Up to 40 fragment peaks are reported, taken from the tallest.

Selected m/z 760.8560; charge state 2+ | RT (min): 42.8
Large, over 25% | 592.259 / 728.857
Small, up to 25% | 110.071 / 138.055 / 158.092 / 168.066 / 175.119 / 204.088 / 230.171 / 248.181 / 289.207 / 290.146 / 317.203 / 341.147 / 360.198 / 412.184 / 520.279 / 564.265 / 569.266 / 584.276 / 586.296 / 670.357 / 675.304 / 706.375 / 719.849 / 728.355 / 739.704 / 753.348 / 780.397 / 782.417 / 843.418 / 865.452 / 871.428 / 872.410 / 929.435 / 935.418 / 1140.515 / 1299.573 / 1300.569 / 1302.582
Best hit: [TMT6plex]-SC[Carbamidomethyl]DM[Oxidation]PVPENAR
Conf.: very strong
Backbone bonds with an ion: 6 of 10
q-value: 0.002
Protein: Complement factor H (CFH, A0A8C0S2A6)
Organism: Canis lupus
Neutral mass: 1519.697 Da
Order not fixed by the main ion series: C2-D3, P5-V6, P7-E8, N9-A10
Fragment annotation: parent-CH4SO++ (728.857) | b3 (592.259) | whole tag (230.171) | y8-CH4SO (865.452) | y1 (175.119) | y3 (360.198) | y7 (782.417) | y5 (586.296) | a3 (564.265) | y5-NH3 (569.266) | b1 (317.203) | int PEN (341.147) | y1-NH3 (158.092) | b6 (935.418) | int PENA (412.184) | a1 (289.207) | y10-CH4SO (1140.515)

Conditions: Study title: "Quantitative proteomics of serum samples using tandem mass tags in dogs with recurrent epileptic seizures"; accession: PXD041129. The specimen is from Canis lupus. Recorded for this sample: material: serum. Digestion of the proteins employed trypsin. Instrument for these spectra: Q Exactive.